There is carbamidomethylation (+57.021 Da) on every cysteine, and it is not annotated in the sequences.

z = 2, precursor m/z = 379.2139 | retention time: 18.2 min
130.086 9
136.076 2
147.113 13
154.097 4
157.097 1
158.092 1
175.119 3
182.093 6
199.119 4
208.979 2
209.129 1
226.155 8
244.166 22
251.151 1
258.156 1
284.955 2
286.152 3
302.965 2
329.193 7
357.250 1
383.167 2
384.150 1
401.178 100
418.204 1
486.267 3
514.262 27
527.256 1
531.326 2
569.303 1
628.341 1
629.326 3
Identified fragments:
- 147.113: y1 +K
- 244.166: y2 +P
- 357.250: y3 +L
- 401.178: b6
- 514.262: b7 +L
- 130.086: y1-NH3
- 226.155: y2-H2O
- 383.167: b6-H2O
- 486.267: a7
Top hit: GASGGALPK
Certainty: 0.80
Competing matches: other 0.20
Observed mass: 756.413 Da

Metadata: The sample derives from Equus caballus. The sample: material: synovial fluid; health: healthy; collection: post mortem, abattoir; extract: ProteoMiner low-abundance protein enrichment, on-bead tryptic digest. Digestion protease: trypsin. Instrument | Q Exactive.